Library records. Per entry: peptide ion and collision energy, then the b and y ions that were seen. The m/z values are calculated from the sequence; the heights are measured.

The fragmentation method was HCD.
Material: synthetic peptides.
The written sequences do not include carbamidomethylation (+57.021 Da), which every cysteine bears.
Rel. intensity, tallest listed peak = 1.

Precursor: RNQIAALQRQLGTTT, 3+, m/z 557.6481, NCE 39
120.066=1.000(y(1)) 200.109=0.103(b(3)++)
221.113=0.485(y(2)) 256.651=0.191(b(4)++)
271.151=0.126(b(2)) 292.169=0.204(b(5)++)
327.688=0.051(b(6)++) 384.230=0.047(b(7)++)
399.210=0.986(b(3)) 509.288=0.059(y(9)++)
512.294=0.578(b(4)) 526.310=0.992(b(9)++)
580.325=0.036(y(11)++) 583.331=0.653(b(5))
590.339=0.678(b(10)++) 646.881=0.234(b(11)++)
654.368=0.928(b(6)) 675.392=0.729(b(12)++)
725.916=0.315(b(13)++) 767.452=0.534(b(7))
776.426=0.164(y(7)) 776.439=0.164(b(14)++)
895.511=0.250(b(8)) 904.485=0.130(y(8))
1017.569=0.079(y(9))

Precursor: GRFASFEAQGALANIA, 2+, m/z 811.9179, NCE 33
214.130=0.091(b(2)) 432.235=0.198(b(4))
433.711=0.186(b(8)++) 526.251=0.808(b(10)++)
561.770=0.260(b(11)++) 618.312=0.241(b(12)++)
666.336=0.365(b(6)) 767.394=0.259(b(15)++)
795.378=0.621(b(7)) 866.416=0.434(b(8))
994.474=0.712(b(9)) 1051.496=1.000(b(10))
1235.617=0.513(b(12))

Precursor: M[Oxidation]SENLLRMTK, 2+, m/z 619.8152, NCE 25
147.113=0.818(y(1)) 235.075=0.738(b(2))
248.160=0.273(y(2)) 364.117=0.521(b(3))
438.260=0.252(y(7)++) 478.160=0.273(b(4))
502.781=1.000(y(8)++) 535.302=0.618(y(4))
546.298=0.254(y(9)++) 546.762=0.387(b(9)++)
591.244=0.506(b(5)) 648.386=0.802(y(5))
860.429=0.277(b(7)) 875.513=0.816(y(7))
991.470=0.722(b(8)) 1004.556=0.919(y(8))
1092.518=0.899(b(9))

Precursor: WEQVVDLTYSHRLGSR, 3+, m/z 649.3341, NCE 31
175.119=0.067(y(1)) 316.129=0.270(b(2))
444.188=0.130(b(3)) 488.260=0.073(y(8)++)
538.783=0.086(y(9)++) 543.256=0.021(b(4))
595.325=0.410(y(10)++) 652.839=0.385(y(11)++)
702.373=0.742(y(12)++) 751.907=0.604(y(13)++)
815.937=1.000(y(14)++) 880.458=0.466(y(15)++)

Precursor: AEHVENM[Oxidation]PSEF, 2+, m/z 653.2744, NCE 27
166.086=0.194(y(1)) 201.087=0.012(b(2))
295.129=0.050(y(2)) 338.146=0.084(b(3))
414.171=0.332(b(7)++) 437.214=0.095(b(4))
462.698=0.044(b(8)++) 479.214=0.350(y(4))
506.214=0.102(b(9)++) 566.257=0.097(b(5))
570.735=0.046(b(10)++) 626.249=0.016(y(5))
680.300=0.186(b(6)) 740.292=0.015(y(6))
827.335=1.000(b(7)) 924.388=0.016(b(8))
1140.463=0.149(b(10))

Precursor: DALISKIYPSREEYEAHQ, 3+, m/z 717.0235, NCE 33
147.076=0.122(y(1)) 187.071=0.590(b(2))
284.135=0.295(y(2)) 300.155=1.000(b(3))
355.172=0.119(y(3)) 413.239=0.125(b(4))
484.215=0.016(y(4)) 500.271=0.051(b(5))
623.278=0.079(y(10)++) 628.366=0.012(b(6))
647.278=0.018(y(5)) 704.810=0.116(y(11)++)
741.451=0.046(b(7)) 751.896=0.019(b(13)++)
761.352=0.095(y(12)++) 825.400=0.062(y(13)++)
833.428=0.021(b(14)++) 868.916=0.178(y(14)++)
897.949=0.064(b(15)++) 904.514=0.016(b(8))
925.458=0.077(y(15)++) 933.468=0.087(b(16)++)
982.000=0.013(y(16)++) 1001.997=0.008(b(17)++)
1245.549=0.037(y(10))

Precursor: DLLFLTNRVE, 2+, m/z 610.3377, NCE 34
148.060=0.192(y(1)) 229.118=0.950(b(2))
247.129=0.047(y(2)) 342.202=0.409(b(3))
366.206=0.007(y(6)++) 403.230=0.043(y(3))
439.740=0.009(y(7)++) 487.277=0.029(b(8)++)
489.271=0.111(b(4)) 496.282=0.010(y(8)++)
517.273=0.201(y(4)) 602.355=0.022(b(5))
618.321=0.792(y(5)) 731.405=1.000(y(6))
878.473=0.890(y(7)) 973.547=0.030(b(8))
991.557=0.185(y(8))

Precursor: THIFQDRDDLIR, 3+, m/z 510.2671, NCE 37
175.119=0.379(y(1)) 239.114=0.607(b(2))
288.203=0.043(y(2)) 316.174=0.004(y(5)++)
352.198=0.106(b(3)) 394.225=0.232(y(6)++)
401.287=0.306(y(3)) 451.738=0.030(y(7)++)
515.767=0.069(y(8)++) 516.314=0.118(y(4))
564.757=0.020(b(9)++) 589.302=0.685(y(9)++)
627.325=0.003(b(5)) 631.341=0.075(y(5))
645.844=1.000(y(10)++) 714.373=0.038(y(11)++)
787.442=0.004(y(6)) 1128.507=0.006(b(9))

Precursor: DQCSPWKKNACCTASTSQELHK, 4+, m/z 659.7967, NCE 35
147.113=0.374(y(1)) 244.093=1.000(b(2))
284.172=0.762(y(2)) 371.198=0.167(y(6)++)
397.256=0.282(y(3)) 404.123=0.319(b(3))
421.722=0.118(y(7)++) 465.238=0.095(y(8)++)
491.155=0.071(b(4)) 526.298=0.374(y(4))
551.280=0.059(y(10)++) 608.282=0.043(b(10)++)
654.357=0.290(y(5)) 688.298=0.109(b(11)++)
716.010=0.082(y(18)+++) 741.389=0.636(y(6))
747.310=0.061(b(19)+++) 798.365=0.086(y(20)+++)
842.437=0.345(y(7)) 929.469=0.583(y(8))
931.946=0.075(y(16)++) 1000.506=0.250(y(9))
1073.512=0.057(y(18)++) 1101.553=0.114(y(10))